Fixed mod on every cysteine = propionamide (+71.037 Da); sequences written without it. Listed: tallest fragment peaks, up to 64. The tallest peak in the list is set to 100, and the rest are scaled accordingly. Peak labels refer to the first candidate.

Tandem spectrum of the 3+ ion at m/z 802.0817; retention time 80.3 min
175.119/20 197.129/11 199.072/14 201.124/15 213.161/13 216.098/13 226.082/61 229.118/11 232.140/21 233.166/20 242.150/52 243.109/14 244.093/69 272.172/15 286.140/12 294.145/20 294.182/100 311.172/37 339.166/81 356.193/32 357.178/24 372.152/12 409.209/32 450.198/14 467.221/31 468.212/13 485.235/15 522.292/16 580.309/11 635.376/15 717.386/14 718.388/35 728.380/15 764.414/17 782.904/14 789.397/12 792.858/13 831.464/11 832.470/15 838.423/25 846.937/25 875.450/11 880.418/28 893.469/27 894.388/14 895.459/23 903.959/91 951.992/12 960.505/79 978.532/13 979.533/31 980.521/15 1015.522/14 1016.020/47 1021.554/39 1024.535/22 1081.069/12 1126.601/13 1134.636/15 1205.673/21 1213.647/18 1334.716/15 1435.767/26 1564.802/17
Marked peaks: y2 294.18; y15++ 903.96; b3-H2O 339.17; y16++ 960.51; b2 244.09; b2-H2O 226.08; internal-LQ 242.15; y17-NH3++ 1016.02; y8 1021.55; y12++ 718.39; y3 409.21; internal-NLQ 356.19; b4-H2O 467.22; y7 893.47; y12 1435.77; y14-NH3++ 838.42; y14++ 846.94; b3 357.18; y15-NH3++ 895.46; y17++ 1024.54; y10 1205.67; y13 1564.80; y6 764.41; y4 522.29; y9 1134.64; y11 1334.72; b4 485.24; internal-LD-CO 201.12; y5 635.38; internal-NQ 243.11; y13++ 782.90; y17-H2O++ 1015.52; b4-NH3 468.21; a2 216.10; internal-NQE 372.15; y16-NH3++ 951.99; y18++ 1081.07; b5-H2O 580.31; y7-H2O 875.45; internal-LD 229.12
Peptide candidates:
1) ENLQLNQETEAIKEELLDFK (confident)
Modified residues: none
Chemical formula: C105H170N26O38
Calculated mass: 2403.2169 Da
Mass error: +2.6 ppm
Matched intensity: 75%
Cleavages seen: 17 of 19
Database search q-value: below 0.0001

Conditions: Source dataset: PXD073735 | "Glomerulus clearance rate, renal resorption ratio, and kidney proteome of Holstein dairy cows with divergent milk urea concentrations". The sample was taken from Bos taurus. The sample: strain: German Holstein; material: kidney cortex and medulla; medium: total mixed ration, 15% crude protein. Protease for the digest: trypsin. Measurements were performed with Q Exactive HF as the instrument.